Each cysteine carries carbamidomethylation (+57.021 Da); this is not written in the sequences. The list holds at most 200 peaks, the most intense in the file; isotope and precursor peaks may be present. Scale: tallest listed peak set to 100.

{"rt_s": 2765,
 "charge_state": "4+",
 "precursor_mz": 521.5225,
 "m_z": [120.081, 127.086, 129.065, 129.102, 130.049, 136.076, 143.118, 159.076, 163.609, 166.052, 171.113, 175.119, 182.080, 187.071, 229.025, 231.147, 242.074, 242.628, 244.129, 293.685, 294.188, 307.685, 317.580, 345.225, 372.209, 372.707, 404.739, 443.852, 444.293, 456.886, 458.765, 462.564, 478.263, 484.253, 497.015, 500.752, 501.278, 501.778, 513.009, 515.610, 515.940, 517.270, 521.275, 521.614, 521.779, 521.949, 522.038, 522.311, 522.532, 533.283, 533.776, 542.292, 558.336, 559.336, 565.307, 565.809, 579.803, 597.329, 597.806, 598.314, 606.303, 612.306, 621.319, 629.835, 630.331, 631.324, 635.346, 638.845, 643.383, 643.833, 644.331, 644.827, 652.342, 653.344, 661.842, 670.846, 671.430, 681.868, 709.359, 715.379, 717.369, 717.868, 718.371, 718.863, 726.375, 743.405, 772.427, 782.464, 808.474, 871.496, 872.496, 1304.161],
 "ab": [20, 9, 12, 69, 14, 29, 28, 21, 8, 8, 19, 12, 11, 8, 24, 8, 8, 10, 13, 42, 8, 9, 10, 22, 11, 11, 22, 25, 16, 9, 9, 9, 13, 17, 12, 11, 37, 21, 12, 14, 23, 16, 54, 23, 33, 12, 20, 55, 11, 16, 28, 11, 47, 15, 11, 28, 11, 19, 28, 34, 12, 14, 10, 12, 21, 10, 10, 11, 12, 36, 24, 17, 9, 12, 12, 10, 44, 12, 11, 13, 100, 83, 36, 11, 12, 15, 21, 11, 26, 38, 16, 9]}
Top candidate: KRSELEEQQM[Oxidation]HLNVGLR (prob. 99%)
Modifications: oxidation on M10
Formula: C86H147N29O29S
Calculated monoisotopic mass: 2082.0640 Da
Precursor mass error: -1.5 ppm
Matched intensity: 28%
Backbone bonds with an ion: 12 of 16
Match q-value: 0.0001
Species: Homo sapiens
Marked peaks: 175.119 -> y1 | 345.225 -> y3 | 444.293 -> y4 | 558.336 -> y5 | 671.430 -> y6 | 808.474 -> y7 | 404.739 -> y7²⁺ | 478.263 -> y8²⁺ | 542.292 -> y9²⁺ | 670.846 -> y11²⁺ | 652.342 -> y16³⁺ | 501.278 -> b4 | 307.685 -> b5²⁺ | 743.405 -> b6 | 372.209 -> b6²⁺ | 500.752 -> b8²⁺ | 533.776 -> y9-NH3²⁺ | 597.806 -> y10-NH3²⁺ | 638.845 -> y11-CH4SO²⁺ | 661.842 -> y11-H2O²⁺ | 484.253 -> b4-NH3 | 242.628 -> b4-NH3²⁺ | 597.329 -> b5-NH3 | 726.375 -> b6-NH3 | 517.270 -> prec-NH3⁴⁺ | 559.336 -> y5 isotope | 598.314 -> y10-NH3²⁺ isotope

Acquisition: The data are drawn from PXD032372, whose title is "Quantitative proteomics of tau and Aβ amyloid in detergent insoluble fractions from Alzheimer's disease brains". Sample species: Homo sapiens. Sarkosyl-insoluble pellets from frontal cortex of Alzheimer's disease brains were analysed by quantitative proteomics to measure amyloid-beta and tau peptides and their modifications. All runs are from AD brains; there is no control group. Conditions of this sample: material: frontal cortex; clinical group: Alzheimer's disease. Proteolysis: Lys-N. Instrument: Orbitrap Eclipse, HCD.